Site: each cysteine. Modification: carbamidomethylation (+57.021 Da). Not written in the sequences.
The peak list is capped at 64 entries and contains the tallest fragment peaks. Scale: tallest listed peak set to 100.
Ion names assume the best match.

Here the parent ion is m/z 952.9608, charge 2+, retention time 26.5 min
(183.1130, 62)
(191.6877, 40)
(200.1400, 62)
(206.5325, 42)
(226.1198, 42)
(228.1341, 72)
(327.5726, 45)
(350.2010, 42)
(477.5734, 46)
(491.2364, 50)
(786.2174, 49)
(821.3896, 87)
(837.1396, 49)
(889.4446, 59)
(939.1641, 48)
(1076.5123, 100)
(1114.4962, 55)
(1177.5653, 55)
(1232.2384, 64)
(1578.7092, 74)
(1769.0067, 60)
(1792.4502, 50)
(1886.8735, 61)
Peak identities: y7+ at 821.3896, y10+ +PAS at 1076.5123, y11+ +T at 1177.5653, y16+ at 1578.7092, b2+ +QV at 228.1341, a2+ at 200.1400, int. PQHQ at 491.2364
Sequence: QVVGGASETPASPQHQPQS (90%)
Modifications: none; Formula: C79H125N25O30; Precursor error: +2.4 ppm; From protein: Reticulophagy regulator family member 2 (retreg2, A0A671WFX6); Residues: 558-576; Order taken from the database: Q1-V2, G4-E8, P10-S12, P13-S19

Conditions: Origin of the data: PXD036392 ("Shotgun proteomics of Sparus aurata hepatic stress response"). The sample was prepared from Sparus aurata. Experimental condition: material: liver; trial: overcrowding; time: 54 days. Cleavage enzyme: trypsin. Data were collected on Q Exactive.